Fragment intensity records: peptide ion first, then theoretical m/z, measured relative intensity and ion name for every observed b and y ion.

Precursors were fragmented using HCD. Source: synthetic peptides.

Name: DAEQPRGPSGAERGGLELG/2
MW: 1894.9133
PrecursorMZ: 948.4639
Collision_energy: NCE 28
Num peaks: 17
187.071 2 b_2
316.114 3 b_3
444.173 2 b_4
676.321 7 b_13^2
697.326 5 b_6
701.394 6 y_7
726.881 9 y_15^2
754.348 2 b_7
789.885 1 b_16^2
790.911 28 y_16^2
854.406 23 b_17^2
855.432 3 y_17^2
890.950 100 y_18^2
910.948 7 b_18^2
1142.580 1 y_12
1195.534 3 b_12
1199.601 5 y_13

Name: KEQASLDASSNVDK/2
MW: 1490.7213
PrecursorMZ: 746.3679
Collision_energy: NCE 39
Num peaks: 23
147.113 54 y_1
258.145 25 b_2
262.140 100 y_2
361.208 29 y_3
386.203 12 b_3
422.214 5 b_8^2
457.241 12 b_4
475.251 23 y_4
509.246 5 b_10^2
544.273 14 b_5
562.283 29 y_5
649.315 25 y_6
657.357 7 b_6
720.352 37 y_7
772.384 25 b_7
835.379 30 y_8
843.421 11 b_8
930.453 7 b_9
948.463 9 y_9
1017.485 9 b_10
1035.495 21 y_10
1106.532 12 y_11
1131.528 11 b_11

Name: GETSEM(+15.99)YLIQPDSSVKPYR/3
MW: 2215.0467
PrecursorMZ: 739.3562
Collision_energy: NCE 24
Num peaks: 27
175.119 6 y_1
187.071 32 b_2
288.119 15 b_3
375.151 3 b_4
418.735 18 y_7^2
435.235 15 y_3
504.194 6 b_5
524.775 100 y_9^2
563.330 6 y_4
588.804 47 y_10^2
645.346 68 y_11^2
651.229 6 b_6
701.888 59 y_12^2
783.420 65 y_13^2
814.292 6 b_7
836.462 9 y_7
856.937 56 y_14^2
921.459 26 y_15^2
927.376 12 b_8
951.489 3 y_8
964.975 32 y_16^2
1015.499 21 y_17^2
1040.460 6 b_9
1048.542 50 y_9
1168.519 6 b_10
1176.601 9 y_10
1289.685 3 y_11

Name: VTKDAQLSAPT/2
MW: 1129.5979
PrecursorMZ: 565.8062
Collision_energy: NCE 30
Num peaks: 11
120.066 2 y_1
201.123 3 b_2
217.118 100 y_2
288.155 8 y_3
444.245 1 b_4
515.282 3 b_5
643.341 5 b_6
756.425 5 b_7
843.457 4 b_8
914.494 18 b_9
930.489 2 y_9

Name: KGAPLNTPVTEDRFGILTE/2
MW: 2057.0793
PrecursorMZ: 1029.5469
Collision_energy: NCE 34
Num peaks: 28
148.060 9 y_1
186.124 7 b_2
249.108 23 y_2
257.161 52 b_3
354.214 8 b_4
362.192 5 y_3
467.298 35 b_5
581.341 27 b_6
679.366 2 y_6
682.388 43 b_7
688.856 5 y_12^2
792.412 6 b_15^2
835.467 60 y_7
848.954 13 b_16^2
878.509 7 b_9
901.470 15 y_16^2
905.497 12 b_17^2
936.989 3 y_17^2
950.494 24 y_8
956.020 8 b_18^2
1079.537 9 y_9
1108.600 3 b_11
1180.584 17 y_10
1223.627 5 b_12
1279.653 5 y_11
1376.706 100 y_12
1477.753 14 y_13
1591.796 8 y_14

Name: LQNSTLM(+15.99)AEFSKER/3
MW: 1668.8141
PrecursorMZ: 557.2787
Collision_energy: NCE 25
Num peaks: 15
175.119 2 y_1
242.150 25 b_2
356.193 2 b_3
398.203 2 y_6^2
507.240 2 y_8^2
519.289 2 y_4
563.782 4 y_9^2
614.306 7 y_10^2
657.822 13 y_11^2
666.357 4 y_5
714.843 100 y_12^2
778.872 12 y_13^2
795.400 1 y_6
866.437 4 y_7
1013.472 2 y_8

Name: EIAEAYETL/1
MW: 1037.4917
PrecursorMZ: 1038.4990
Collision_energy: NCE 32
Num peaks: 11
132.102 18 y_1
233.150 43 y_2
243.134 74 b_2
314.171 100 b_3
362.192 9 y_3
443.214 96 b_4
514.251 73 b_5
525.255 8 y_4
677.314 39 b_6
806.357 10 b_7
907.404 8 b_8

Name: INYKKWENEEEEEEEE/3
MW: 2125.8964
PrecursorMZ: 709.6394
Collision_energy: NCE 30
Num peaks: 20
148.060 100 y_1
228.134 33 b_2
277.103 13 y_2
391.198 9 b_3
406.146 2 y_3
519.293 2 b_4
603.301 2 b_9^2
647.388 4 b_5
667.822 10 b_10^2
732.344 17 b_11^2
796.865 24 b_12^2
833.467 4 b_6
861.386 34 b_13^2
925.908 24 b_14^2
962.509 4 b_7
990.429 8 b_15^2
1076.552 1 b_8
1205.595 2 b_9
1334.638 3 b_10
1463.680 3 b_11

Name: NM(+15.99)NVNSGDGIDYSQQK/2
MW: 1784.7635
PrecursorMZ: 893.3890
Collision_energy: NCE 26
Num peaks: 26
147.113 9 y_1
262.086 76 b_2
275.171 16 y_2
376.129 45 b_3
403.230 11 y_3
475.197 82 b_4
490.262 46 y_4
589.240 17 b_5
653.325 36 y_5
676.272 16 b_6
733.293 1 b_7
762.850 4 y_14^2
768.352 61 y_6
836.368 8 y_15^2
848.320 11 b_8
881.436 8 y_7
938.458 46 y_8
1018.426 9 b_10
1053.485 16 y_9
1110.506 47 y_10
1133.453 7 b_11
1197.538 47 y_11
1296.516 5 b_12
1311.581 100 y_12
1410.650 17 y_13
1524.693 26 y_14

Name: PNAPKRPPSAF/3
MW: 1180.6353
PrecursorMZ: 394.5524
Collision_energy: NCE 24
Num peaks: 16
166.086 100 y_1
212.103 25 b_2
237.123 15 y_2
283.140 24 b_3
332.698 8 b_6^2
381.224 2 b_7^2
429.751 2 b_8^2
450.259 17 y_8^2
473.267 36 b_9^2
485.777 16 y_9^2
508.785 98 b_10^2
518.261 7 y_5
542.799 32 y_10^2
664.389 2 b_6
674.362 2 y_6
899.510 3 y_8

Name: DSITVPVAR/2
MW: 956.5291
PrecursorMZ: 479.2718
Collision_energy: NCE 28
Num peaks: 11
175.119 3 y_1
203.066 9 b_2
221.642 2 y_4^2
271.176 1 y_5^2
316.150 5 b_3
378.242 2 y_7^2
417.198 9 b_4
442.277 89 y_4
541.346 27 y_5
642.393 100 y_6
755.477 10 y_7